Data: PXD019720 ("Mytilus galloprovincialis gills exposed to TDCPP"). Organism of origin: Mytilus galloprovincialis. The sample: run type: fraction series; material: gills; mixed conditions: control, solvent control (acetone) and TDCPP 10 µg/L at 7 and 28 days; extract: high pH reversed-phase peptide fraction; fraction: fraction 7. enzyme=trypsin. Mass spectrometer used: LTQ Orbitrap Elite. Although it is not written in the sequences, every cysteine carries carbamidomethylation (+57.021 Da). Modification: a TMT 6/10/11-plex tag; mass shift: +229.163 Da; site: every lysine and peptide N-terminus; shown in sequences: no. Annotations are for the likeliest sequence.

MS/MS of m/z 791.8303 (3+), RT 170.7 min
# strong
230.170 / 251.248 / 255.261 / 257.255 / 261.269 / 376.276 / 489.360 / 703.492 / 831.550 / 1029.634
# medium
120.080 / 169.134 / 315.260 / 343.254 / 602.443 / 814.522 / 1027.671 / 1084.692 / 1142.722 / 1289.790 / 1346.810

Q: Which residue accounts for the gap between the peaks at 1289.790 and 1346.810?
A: The peaks are 57.020 apart, matching glycine (G) with residue mass 57.021.

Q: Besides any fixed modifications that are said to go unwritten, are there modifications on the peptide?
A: Modifications to report: none.

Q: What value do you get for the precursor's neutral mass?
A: Neutral mass = 3 × (m/z − 1.00728) = 2372.469 Da.

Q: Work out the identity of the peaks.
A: y1 +K at 376.276; y2 +I at 489.360; y3 +L at 602.443; y4 +T at 703.492; y5 +Q at 831.550; y7 +PV at 1027.671; y8 +G at 1084.692; b1 +I at 343.254; b5 at 1029.634; b6 +I at 1142.722; b7 +F at 1289.790; b8 +G at 1346.810; y5-NH3 at 814.522; a1 at 315.260; imm F at 120.080; intact tag at 230.170

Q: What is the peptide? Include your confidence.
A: IAKEEIFGPVQTLIK
Estimated confidence: 0.99

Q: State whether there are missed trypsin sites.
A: 1 (after K3).